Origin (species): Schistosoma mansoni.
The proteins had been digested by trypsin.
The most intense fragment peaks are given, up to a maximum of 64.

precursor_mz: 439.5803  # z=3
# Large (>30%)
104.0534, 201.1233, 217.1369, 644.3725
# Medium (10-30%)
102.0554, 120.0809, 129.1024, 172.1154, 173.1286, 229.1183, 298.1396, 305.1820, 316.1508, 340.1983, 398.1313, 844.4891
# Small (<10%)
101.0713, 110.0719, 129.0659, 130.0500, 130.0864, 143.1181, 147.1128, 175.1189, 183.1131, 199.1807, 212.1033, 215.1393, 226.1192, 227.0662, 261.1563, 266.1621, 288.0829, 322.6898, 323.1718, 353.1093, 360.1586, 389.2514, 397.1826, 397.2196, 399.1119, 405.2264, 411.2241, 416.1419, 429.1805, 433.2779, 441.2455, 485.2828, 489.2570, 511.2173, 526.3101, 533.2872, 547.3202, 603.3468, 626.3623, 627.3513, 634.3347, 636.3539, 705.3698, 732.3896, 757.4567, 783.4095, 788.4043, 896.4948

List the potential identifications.
MLDISIPNKTGK, confident

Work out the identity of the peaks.
104.05  M immonium
129.10  y1-H2O+
130.09  y1-NH3+
147.11  y1+
173.13  int. IS-CO
183.11  int. IS-H2O
201.12  int. IS
212.10  int. PN
217.14  a2+
229.12  int. LD
298.14  int. DIS-H2O
305.18  y3+
316.15  int. DIS
322.69  y6++
340.20  int. PNK
360.16  b3+
433.28  y4+
547.32  y5+
626.36  y6-H2O+
627.35  y6-NH3+
644.37  y6+
757.46  y7+
844.49  y8+
Likely co-fragmented peptide: GAVAAAATATQMVR, 3+, precursor 439.90. Ions: b2+ 129.07, y1+ 175.12, y3+ 405.23, b6+ 441.25, y4+ 533.29, y5+ 634.33, y6+ 705.37